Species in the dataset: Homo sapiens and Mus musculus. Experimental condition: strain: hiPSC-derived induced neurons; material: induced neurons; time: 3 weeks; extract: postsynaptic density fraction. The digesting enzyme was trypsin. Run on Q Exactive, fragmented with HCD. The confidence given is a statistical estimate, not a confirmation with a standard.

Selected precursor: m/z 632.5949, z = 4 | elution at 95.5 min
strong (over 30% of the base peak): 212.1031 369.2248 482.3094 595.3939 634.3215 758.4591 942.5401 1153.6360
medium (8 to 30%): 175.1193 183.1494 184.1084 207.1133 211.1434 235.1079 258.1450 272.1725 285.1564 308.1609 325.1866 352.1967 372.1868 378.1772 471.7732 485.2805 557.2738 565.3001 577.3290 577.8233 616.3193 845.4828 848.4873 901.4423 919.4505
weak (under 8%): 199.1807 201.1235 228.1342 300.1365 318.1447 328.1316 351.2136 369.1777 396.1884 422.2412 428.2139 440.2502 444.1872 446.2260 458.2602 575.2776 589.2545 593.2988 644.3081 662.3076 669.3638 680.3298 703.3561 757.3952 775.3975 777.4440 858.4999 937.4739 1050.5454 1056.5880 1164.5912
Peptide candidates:
- FSTSGLSISGLNPLPNPSYLLPPR - confident, 99%
Formula: C116H183N29O34; Mass error: +0.9 ppm; Bond coverage: 16 of 23; Observed mass: 2526.350 Da; Residues whose order the peaks leave open: F1-S2, T3-L6, I8-G10, P13-L14
Peaks accounted for: 175.1193 = y1 | 272.1725 = y2 | 369.2248 = y3 | 482.3094 = y4 | 595.3939 = y5 | 758.4591 = y6 | 845.4828 = y7 | 942.5401 = y8 | 471.7732 = y8^2 | 1056.5880 = y9 | 1153.6360 = y10 | 577.3290 = y10^2 | 235.1079 = b2 | 593.2988 = b6 | 680.3298 = b7 | 937.4739 = b10 | 1050.5454 = b11 | 1164.5912 = b12 | 351.2136 = y3-H2O | 352.1967 = y3-NH3 | 318.1447 = b3-H2O | 575.2776 = b6-H2O | 662.3076 = b7-H2O | 775.3975 = b8-H2O | 919.4505 = b10-H2O | 207.1133 = a2 | 308.1609 = a3 | 565.3001 = a6 | 183.1494 = int. PL-CO | 184.1084 = int. NP-CO | 201.1235 = int. LS | 211.1434 = int. PL | 212.1031 = int. NP | 228.1342 = int. LN | 258.1450 = int. SGL | 285.1564 = int. GLN | 325.1866 = int. LNP | 372.1868 = int. SGLN | 396.1884 = int. PNPS | 422.2412 = int. NPLP